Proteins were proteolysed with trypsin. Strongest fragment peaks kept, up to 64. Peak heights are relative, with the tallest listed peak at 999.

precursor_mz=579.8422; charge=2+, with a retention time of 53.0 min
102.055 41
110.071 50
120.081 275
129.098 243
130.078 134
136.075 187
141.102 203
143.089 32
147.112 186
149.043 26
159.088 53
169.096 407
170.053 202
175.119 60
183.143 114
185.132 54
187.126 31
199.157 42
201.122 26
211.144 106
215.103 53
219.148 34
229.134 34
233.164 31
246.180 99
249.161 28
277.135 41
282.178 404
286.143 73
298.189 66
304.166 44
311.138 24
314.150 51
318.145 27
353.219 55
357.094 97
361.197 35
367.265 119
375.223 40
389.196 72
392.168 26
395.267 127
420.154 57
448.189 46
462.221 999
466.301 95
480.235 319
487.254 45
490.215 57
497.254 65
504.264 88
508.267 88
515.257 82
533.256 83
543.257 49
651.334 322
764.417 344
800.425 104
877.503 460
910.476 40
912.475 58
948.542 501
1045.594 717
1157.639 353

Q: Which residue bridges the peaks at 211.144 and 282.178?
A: Measured gap 71.034 versus residue mass 71.037: a match to alanine (A).

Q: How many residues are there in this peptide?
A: Residues: 10.

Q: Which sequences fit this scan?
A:
- IPALIFEEVK | 0.99

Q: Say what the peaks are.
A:
y9+: 1045.594
y8+: 948.542
y7+: 877.503
internal-PA: 169.096
b3+: 282.178
y6+: 764.417
y5+: 651.334
imm. F: 120.081
internal-PA-CO: 141.102
y1+: 147.112
b4+: 395.267
b2+: 211.144
y2+: 246.180
y4+: 504.264
imm. E: 102.055
y3+: 375.223

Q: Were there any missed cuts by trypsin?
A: No missed cleavages.

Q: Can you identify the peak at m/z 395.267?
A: m/z 395.267 is b4+: the first 4 residues (IPAL), charge 1+.

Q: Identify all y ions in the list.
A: y1, y2, y3, y4, y5, y6, y7, y8 and y9.